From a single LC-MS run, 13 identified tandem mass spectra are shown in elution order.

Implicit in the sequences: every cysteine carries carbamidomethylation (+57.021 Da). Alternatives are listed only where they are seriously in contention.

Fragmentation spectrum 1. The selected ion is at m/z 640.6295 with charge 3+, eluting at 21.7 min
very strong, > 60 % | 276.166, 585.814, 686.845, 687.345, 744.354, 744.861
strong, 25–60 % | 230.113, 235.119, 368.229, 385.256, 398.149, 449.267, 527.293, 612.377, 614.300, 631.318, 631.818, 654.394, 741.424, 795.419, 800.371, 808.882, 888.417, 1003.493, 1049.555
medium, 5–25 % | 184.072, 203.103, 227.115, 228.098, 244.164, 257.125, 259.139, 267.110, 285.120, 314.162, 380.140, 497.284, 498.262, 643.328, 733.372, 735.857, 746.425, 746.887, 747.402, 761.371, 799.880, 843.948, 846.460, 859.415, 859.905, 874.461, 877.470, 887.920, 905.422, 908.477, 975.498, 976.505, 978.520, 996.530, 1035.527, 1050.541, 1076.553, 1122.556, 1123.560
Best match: GSGTEDSDSADRSPATPLR with an M+1 precursor (99%)
Interpreted peaks: b3-18 184.072, b4-18 285.120, y3-17 368.229, y3 385.256, y8^2+ 449.267, y9-17^2+ 498.262, y11^2+ 585.814, y12^2+ 643.328, y6 654.394, y13^2+ 686.845, y13^2+ 13C 687.345, y7 741.424, y14^2+ 744.354, y14^2+ 13C 744.861, y15-18^2+ 799.880, y15-17^2+ 800.371, y15^2+ 808.882, y17^2+ 887.920, y17^2+ 13C 888.417

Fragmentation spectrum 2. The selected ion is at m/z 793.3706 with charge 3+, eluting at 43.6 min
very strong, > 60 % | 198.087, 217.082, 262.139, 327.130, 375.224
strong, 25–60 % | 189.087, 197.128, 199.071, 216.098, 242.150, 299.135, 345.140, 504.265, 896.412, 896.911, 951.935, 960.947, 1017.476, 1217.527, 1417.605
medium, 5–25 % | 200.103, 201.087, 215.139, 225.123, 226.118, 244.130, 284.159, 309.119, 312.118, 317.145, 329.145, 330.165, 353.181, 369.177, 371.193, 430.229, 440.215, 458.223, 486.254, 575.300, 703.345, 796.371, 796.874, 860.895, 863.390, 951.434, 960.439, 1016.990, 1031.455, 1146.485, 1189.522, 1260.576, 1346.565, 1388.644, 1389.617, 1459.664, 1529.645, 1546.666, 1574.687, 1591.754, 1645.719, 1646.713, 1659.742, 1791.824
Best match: GASEIQAEADSIRGECQAELDK with an M+1 precursor (98%)
Interpreted peaks: internal SE-28 189.087, b3-18 198.087, internal SE-18 199.071, internal QA 200.103, internal AE 201.087, b3 216.098, internal SE 217.082, internal IQ 242.150, y2-18 244.130, y2 262.139, a4 317.145, b4-18 327.130, internal QAE 329.145, internal SEI 330.165, b4 345.140, internal EIQ-18 353.181, internal EIQ 371.193, y3 375.224, a5 430.229, b5-18 440.215, b5 458.223, y4-18 486.254, y4 504.265, y5 575.300, y12^2+ 703.345, y14^2+ 796.371, y14^2+ 13C 796.874, y15^2+ 860.895, y7 863.390, y16^2+ 896.412, y16^2+ 13C 896.911, y17-18^2+ 951.434, y17-17^2+ 951.935, y17^2+ 960.439, y17^2+ 13C 960.947, y18^2+ 1016.990, y12-17 1388.644, y16 1791.824

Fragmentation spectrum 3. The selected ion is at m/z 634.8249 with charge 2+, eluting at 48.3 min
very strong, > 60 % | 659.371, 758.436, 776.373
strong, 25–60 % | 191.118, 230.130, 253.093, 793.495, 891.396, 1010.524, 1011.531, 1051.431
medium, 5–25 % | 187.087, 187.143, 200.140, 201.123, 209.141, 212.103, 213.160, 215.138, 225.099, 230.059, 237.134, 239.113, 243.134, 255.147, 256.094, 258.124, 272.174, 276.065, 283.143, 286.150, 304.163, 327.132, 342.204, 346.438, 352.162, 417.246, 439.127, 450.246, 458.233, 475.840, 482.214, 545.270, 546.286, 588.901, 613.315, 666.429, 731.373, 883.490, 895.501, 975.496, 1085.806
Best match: AWDHVLELER with an M+1 precursor (99%)
Interpreted peaks: a2 230.130, b2 258.124, y2-18 286.150, y2 304.163, internal VLE 342.204, internal DHV 352.162, y3 417.246, y4 546.286, y5 659.371, y6 758.436, y7 895.501, y8 1010.524, y8 13C 1011.531

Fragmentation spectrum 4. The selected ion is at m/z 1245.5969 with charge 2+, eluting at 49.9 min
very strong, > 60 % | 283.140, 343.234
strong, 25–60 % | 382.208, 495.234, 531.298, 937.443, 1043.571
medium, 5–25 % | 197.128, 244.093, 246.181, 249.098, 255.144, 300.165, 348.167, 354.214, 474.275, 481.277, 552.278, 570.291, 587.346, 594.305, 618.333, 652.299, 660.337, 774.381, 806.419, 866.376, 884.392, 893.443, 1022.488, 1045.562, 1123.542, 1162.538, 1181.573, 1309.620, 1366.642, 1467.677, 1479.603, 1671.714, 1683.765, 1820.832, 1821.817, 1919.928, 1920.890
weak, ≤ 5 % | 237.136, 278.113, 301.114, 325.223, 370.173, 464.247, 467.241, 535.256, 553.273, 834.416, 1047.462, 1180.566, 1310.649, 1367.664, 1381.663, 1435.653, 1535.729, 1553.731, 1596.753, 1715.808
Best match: TSPGQVVHSESAWSVYNEGMPVK with an M+1 precursor (99%)
Interpreted peaks: internal PV 197.128, internal VH 237.136, internal NE 244.093, y2 246.181, internal YN 278.113, internal PGQ 283.140, internal NEG 301.114, y3-18 325.223, y3 343.234, internal SPGQ 370.173, internal PGQV 382.208, y4 474.275, internal PGQVV 481.277, y5 531.298, b6-18 552.278, b6 570.291, internal PGQVVH 618.333, y6 660.337, y7 774.381, b8 806.419, b9 893.443, y8 937.443, b10 1022.488, y10 1123.542, b12-18 1162.538, b12 1180.566, b12 13C 1181.573, y11 1309.620, b13 1366.642, b14-18 1435.653, y13 1467.677, b15-17 1535.729, y14 1596.753, y15 1683.765, b16 1715.808, y16 1820.832, y17 1919.928

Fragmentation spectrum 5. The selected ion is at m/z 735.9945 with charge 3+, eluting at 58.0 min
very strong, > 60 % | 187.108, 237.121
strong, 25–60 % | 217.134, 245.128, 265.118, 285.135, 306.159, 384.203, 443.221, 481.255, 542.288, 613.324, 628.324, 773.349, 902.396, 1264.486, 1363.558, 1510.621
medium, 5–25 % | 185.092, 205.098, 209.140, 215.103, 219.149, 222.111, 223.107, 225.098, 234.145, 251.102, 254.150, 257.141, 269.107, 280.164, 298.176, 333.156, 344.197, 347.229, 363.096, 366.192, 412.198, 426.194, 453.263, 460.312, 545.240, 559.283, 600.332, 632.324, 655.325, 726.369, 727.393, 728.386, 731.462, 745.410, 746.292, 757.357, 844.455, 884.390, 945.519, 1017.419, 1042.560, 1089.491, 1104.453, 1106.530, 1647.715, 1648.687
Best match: DVPFVHFVCSDECAVHMR with an M+1 precursor (99%)
Interpreted peaks: a2 187.108, b2 215.103, internal PF-28 217.134, y3^2+ 222.111, internal PF 245.128, internal HF-28 257.141, internal HM 269.107, internal HF 285.135, y2 306.159, internal VPF 344.197, internal CSD 363.096, internal FVH 384.203, y3-17 426.194, y3 443.221, internal PFVH 481.255, y4 542.288, y5 613.324, internal PFVHF 628.324, internal PFVHFV 727.393, y6 773.349, y7-18 884.390, y7 902.396, y8 1017.419, y9 1104.453, y10 1264.486, y11 1363.558, y12 1510.621

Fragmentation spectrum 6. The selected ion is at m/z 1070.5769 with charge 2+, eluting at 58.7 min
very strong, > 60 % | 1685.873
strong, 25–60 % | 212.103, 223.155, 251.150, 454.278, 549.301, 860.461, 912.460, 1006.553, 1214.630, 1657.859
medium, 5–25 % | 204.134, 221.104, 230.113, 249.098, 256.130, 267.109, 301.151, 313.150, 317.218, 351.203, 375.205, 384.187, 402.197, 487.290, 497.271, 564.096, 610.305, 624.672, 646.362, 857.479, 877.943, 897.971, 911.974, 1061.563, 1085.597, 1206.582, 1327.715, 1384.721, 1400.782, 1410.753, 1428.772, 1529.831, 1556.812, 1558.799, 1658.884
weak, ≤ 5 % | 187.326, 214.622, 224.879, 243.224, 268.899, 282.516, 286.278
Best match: ATGATIVSRVEELTQEHIGK with an M+1 precursor (99%)
Interpreted peaks: y2 204.134, b3-18 212.103, internal HI-28 223.155, b3 230.113, internal EH-18 249.098, internal HI 251.150, internal EH 267.109, b4 301.151, y3 317.218, b5-18 384.187, b5 402.197, y4 454.278, b6-18 497.271, b9 857.479, y15-18^2+ 860.461, b17^2+ 911.974, precursor-17^2+ 1061.563, b11 1085.597, b12 1214.630, b13 1327.715, a14 1400.782, b14-18 1410.753, b14 1428.772, b15 1556.812, b16 1685.873

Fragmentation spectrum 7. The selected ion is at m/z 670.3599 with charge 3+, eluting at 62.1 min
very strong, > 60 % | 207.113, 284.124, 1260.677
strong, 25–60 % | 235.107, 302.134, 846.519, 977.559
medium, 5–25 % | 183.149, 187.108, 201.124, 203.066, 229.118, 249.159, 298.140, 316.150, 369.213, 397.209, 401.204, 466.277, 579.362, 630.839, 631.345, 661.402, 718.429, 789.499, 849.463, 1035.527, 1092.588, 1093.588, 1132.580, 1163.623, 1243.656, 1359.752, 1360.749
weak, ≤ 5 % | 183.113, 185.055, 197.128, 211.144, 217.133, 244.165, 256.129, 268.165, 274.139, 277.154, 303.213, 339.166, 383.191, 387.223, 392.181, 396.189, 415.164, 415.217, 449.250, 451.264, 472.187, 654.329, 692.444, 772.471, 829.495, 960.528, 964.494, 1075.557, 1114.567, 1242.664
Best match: AYIDSVVPADMGPILYRK with an M+1 precursor (99%)
Interpreted peaks: internal PI-28 183.149, internal DS-18 185.055, internal SV 187.108, internal VP 197.128, internal ID-28 201.124, internal DS 203.066, a2 207.113, internal PI 211.144, internal ID 229.118, b2 235.107, internal YI-28 249.159, internal VPA 268.165, internal YI 277.154, internal PAD 284.124, internal IDS-18 298.140, internal DSV 302.134, y2 303.213, internal IDS 316.150, internal VPAD 383.191, internal YID 392.181, internal DSVV 401.204, internal PADM 415.164, internal IDSV 415.217, y3-17 449.250, y3 466.277, internal PADMG 472.187, y4 579.362, y11^2+ 630.839, y11^2+ 13C 631.345, y5 692.444, y6-17 772.471, y6 789.499, y7-17 829.495, y7 846.519, y8-17 960.528, y8 977.559, y9-17 1075.557, y9 1092.588, y9 13C 1093.588, y10 1163.623, y11-18 1242.664, y11-17 1243.656, y11 1260.677, y12 1359.752, y12 13C 1360.749

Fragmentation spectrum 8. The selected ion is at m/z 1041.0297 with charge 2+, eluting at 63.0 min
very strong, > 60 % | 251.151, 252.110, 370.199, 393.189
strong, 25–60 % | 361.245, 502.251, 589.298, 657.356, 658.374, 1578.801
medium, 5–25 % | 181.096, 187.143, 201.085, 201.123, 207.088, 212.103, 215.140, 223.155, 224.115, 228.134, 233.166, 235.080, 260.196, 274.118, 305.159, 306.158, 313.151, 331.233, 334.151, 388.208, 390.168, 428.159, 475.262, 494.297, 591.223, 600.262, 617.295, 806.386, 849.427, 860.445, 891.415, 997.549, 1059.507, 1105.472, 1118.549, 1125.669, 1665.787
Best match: HLHNPYEINLMDELTLK with an M+1 precursor (99%)
Interpreted peaks: a2 223.155, b2 251.151, y2 260.196, y3 361.245, b3-18 370.199, b3 388.208, internal PYE 390.168, b4 502.251, internal PYEIN 617.295, y7 849.427, b7 891.415, b9 1118.549, y13 1578.801

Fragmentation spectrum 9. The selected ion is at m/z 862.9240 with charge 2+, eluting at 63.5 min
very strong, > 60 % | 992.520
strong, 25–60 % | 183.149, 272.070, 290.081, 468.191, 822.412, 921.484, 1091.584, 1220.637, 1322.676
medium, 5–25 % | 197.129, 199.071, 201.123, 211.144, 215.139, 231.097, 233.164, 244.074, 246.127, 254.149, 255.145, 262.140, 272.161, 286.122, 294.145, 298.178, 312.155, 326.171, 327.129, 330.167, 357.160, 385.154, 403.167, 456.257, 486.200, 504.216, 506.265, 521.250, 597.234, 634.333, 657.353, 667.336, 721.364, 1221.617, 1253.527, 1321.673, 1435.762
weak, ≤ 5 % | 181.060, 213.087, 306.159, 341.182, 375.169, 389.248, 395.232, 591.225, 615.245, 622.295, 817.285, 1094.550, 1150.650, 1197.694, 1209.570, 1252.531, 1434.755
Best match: ECLTEVAVTSLTNMR with an M+1 precursor (99%)
Interpreted peaks: internal LT-18 197.129, internal VT 201.123, internal TE-18 213.087, internal LT 215.139, internal TE 231.097, internal AVT-18 254.149, b2-18 272.070, internal AVT 272.161, b2 290.081, y2 306.159, internal TEV-18 312.155, internal TEV 330.167, a3 375.169, b3-18 385.154, b3 403.167, b4-18 486.200, b4 504.216, y4 521.250, b5-18 615.245, y5 634.333, y6 721.364, y7 822.412, y8 921.484, y9 992.520, y10 1091.584, y11 1220.637, y12 1321.673, y12 13C 1322.676, y13 1434.755, y13 13C 1435.762

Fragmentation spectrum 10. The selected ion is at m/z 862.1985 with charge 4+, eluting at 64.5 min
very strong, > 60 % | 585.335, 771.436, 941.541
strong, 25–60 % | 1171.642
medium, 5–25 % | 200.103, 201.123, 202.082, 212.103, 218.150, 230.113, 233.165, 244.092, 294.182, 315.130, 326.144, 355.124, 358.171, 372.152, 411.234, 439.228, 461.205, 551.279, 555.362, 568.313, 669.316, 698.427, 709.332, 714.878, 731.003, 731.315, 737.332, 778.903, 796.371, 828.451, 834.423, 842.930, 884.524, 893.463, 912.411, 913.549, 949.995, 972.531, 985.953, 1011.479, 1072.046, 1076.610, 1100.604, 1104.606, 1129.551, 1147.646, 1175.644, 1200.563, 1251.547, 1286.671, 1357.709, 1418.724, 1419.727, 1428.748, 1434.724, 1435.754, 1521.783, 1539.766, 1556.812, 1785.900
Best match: LRTALTDLGYAQDQLTQQAADAQQLRDELAK with an M+1 precursor (90%); else LRTALTDLGYAQDQ[Deamidated]LTQQAADAQQLRDELAK (10%)
Interpreted peaks for the first candidate: internal AQ 200.103, y2-17 201.123, internal TQ-18 212.103, y2 218.150, internal TQ 230.113, internal QD 244.092, internal AQD 315.130, internal TQQ 358.171, internal QDQ 372.152, b5 555.362, y13^2+ 714.878, b7 771.436, y14^2+ 778.903, y15-17^2+ 834.423, y15^2+ 842.930, b8 884.524, y16^2+ 893.463, a9 913.549, b9 941.541, y17^2+ 949.995, a10 1076.610, y9 1100.604, b10 1104.606, a11 1147.646, y10 1171.642, b11 1175.644, y11 1286.671, y12 1357.709, b13 1418.724, b13 13C 1419.727, y13 1428.748, b26^2+ 1435.754, y14-17 1539.766, y14 1556.812, y16 1785.900

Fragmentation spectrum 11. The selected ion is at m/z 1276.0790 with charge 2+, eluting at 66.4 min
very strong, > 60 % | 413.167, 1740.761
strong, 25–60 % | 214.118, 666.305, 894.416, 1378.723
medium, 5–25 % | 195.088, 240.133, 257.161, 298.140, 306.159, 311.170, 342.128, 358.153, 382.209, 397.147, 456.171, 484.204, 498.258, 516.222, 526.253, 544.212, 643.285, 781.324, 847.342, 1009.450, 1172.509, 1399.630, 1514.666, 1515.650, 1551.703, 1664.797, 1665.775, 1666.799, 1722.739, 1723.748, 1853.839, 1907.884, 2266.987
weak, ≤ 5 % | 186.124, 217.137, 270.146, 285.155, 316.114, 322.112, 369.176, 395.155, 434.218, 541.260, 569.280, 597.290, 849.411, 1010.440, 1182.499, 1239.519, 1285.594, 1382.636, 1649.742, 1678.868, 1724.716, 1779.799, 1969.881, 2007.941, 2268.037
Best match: AAAAPAEDIPEDNLYDIDSCLMR with an M+1 precursor (99%)
Interpreted peaks: a3 186.124, b3 214.118, internal AAP 240.133, a4 257.161, b4 285.155, internal PAE 298.140, y2 306.159, internal AAAP 311.170, internal AED 316.114, internal PED 342.128, internal APAE 369.176, b5 382.209, internal PAED 413.167, internal PEDN 456.171, internal PAEDI 526.253, y5 666.305, y6 781.324, y7 894.416, y8 1009.450, y9 1172.509, y10 1285.594, y11 1399.630, y12 1514.666, y14-18 1722.739, y14-17 1723.748, y14 1740.761, y15 1853.839

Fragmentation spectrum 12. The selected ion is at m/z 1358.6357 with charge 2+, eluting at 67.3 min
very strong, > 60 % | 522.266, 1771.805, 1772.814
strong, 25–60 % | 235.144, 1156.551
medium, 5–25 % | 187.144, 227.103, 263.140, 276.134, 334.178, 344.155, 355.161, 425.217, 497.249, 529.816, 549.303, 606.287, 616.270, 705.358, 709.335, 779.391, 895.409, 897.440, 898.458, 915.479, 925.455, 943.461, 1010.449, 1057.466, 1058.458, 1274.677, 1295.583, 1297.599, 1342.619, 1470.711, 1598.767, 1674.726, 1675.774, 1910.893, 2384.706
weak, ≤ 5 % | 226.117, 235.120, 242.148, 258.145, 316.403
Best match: YVASGQVTHPGFQADVCIFDFAER with an M+2 precursor (85%); else YVASGQVTHPGFQ[Deamidated]ADVCIFDFAER with an M+1 precursor (5%)
Interpreted peaks for the first candidate: internal HP 235.120, a2 235.144, internal VAS 258.145, b2 263.140, internal FQ 276.134, b3 334.178, internal ASGQ 344.155, y4 522.266, b6 606.287, internal PGFQAD 616.270, b7 705.358, y7 897.440, b9-18 925.455, b9 943.461, y8 1057.466, y9 1156.551, y11 1342.619, y14 1674.726, y15 1771.805, y15 13C 1772.814

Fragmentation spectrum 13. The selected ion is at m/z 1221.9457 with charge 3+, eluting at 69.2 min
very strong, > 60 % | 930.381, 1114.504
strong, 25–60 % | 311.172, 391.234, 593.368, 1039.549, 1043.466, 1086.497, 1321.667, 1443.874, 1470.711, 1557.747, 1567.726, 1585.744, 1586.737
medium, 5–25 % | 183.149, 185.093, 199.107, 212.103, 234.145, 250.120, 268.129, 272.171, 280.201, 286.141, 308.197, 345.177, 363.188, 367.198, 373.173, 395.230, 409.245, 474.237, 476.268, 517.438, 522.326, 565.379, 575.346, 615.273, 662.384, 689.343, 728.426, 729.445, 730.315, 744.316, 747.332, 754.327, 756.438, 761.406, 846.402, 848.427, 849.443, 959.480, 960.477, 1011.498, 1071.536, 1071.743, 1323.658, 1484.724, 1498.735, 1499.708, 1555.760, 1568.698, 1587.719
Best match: AEEREEADLAPTSVSPPLTLAYPNVYSADVLESK with an M+2 precursor (90%)
Interpreted peaks: internal SP 185.093, internal PT 199.107, internal PN 212.103, y2 234.145, internal PTS-18 268.129, internal PTS 286.141, internal PPL 308.197, internal PNV 311.172, y3-18 345.177, y3 363.188, internal SADV 373.173, internal SPPL 395.230, internal PPLT 409.245, internal YPNV 474.237, y4 476.268, internal PPLTL 522.326, y5 575.346, internal PPLTLA 593.368, b5 615.273, b6 744.316, y7 761.406, y8 848.427, b8 930.381, y9 1011.498, b9 1043.466, b10 1114.504, y12 1321.667, y13 1484.724, y14 1555.760, a15 1557.747, b15-18 1567.726, b15-17 1568.698, b15 1585.744, b15 13C 1586.737

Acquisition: Sample species: Leishmania mexicana MHOM/GT/2001/U1103. Sample details: strain: MHOM/GT/2001/U1103 Cas9 T7; material: flagellar skeletons (axonemes) of promastigotes; genotype: parental (Cas9 T7); extract: detergent- and salt-insoluble flagellar skeleton fraction. Proteins were subjected to digestion with trypsin. Measured on Q Exactive (HCD).